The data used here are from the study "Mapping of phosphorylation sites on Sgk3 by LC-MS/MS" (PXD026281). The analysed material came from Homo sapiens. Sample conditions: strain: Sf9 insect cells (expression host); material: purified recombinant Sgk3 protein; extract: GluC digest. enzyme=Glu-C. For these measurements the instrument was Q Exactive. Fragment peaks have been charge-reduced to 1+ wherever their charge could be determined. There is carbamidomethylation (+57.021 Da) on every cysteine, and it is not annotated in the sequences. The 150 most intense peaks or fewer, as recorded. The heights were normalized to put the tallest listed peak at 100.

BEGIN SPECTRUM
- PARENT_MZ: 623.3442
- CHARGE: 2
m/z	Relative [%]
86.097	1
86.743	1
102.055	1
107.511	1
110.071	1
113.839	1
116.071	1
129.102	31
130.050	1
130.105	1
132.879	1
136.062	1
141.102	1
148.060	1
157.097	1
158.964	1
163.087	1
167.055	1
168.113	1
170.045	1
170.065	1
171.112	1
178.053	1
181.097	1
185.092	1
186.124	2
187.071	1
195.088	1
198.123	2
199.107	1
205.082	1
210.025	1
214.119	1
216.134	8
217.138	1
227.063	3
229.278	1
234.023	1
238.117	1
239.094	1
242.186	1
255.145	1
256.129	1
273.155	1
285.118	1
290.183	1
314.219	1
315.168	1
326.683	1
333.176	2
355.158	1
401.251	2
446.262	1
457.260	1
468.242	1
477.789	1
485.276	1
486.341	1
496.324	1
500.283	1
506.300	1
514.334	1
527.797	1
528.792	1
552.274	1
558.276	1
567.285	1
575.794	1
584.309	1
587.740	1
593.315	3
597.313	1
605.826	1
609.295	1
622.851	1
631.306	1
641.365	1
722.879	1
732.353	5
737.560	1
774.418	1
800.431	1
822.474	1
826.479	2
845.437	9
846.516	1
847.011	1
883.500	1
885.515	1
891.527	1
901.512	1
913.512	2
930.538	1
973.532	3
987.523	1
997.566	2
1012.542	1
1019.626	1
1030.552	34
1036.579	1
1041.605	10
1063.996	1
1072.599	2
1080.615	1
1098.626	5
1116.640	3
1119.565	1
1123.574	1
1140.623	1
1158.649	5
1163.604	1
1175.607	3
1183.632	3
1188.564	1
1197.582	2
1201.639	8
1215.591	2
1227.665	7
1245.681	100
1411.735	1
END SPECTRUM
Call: none found
Measured neutral mass: 1244.674 Da